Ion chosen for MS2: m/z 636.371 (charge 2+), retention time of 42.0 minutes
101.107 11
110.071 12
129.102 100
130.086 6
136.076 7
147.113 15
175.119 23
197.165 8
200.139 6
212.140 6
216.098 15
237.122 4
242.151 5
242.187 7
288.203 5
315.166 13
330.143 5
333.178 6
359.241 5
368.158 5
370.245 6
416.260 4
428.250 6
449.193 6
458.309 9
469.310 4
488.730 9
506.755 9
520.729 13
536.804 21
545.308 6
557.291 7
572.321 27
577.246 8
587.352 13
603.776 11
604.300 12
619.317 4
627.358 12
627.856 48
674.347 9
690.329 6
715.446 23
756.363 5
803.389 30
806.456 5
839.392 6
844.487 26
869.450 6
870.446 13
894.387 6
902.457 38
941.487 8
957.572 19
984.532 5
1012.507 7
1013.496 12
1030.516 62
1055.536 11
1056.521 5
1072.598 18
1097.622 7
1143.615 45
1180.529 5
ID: KADLEKEVALR (0.50); else KADLEKEVAIR (0.50)
Labelled peaks for the first candidate: 627.856 = precursor-NH3^2, 572.321 = y10^2, 844.487 = y7, 715.446 = y6, 175.119 = y1, 536.804 = y9^2, 957.572 = y8, 1072.598 = y9, 587.352 = y5, 315.166 = b3, 627.358 = precursor-H2O^2, 101.107 = a1, 458.309 = y4, 1097.622 = b10, 557.291 = b5, 200.139 = b2, 428.250 = b4, 359.241 = y3, 984.532 = b9, 288.203 = y2
Probable second peptide in the scan: KIQVEEEQLR [z=2] - 242.187 = b2, 370.245 = b3, 416.260 = y3, 469.310 = b4, 545.308 = y4, 674.347 = y5, 803.389 = y6, 902.457 = y7, 1030.516 = y8

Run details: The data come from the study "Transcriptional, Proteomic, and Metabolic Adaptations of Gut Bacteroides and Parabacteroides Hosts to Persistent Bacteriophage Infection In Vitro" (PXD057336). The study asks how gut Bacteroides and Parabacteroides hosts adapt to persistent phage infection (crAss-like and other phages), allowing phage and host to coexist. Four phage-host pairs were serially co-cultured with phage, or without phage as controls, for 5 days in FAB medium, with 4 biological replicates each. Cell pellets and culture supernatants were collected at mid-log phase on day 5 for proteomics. Digestion: trypsin. The fragmentation method was HCD, and the measurements were made on Orbitrap Exploris 480.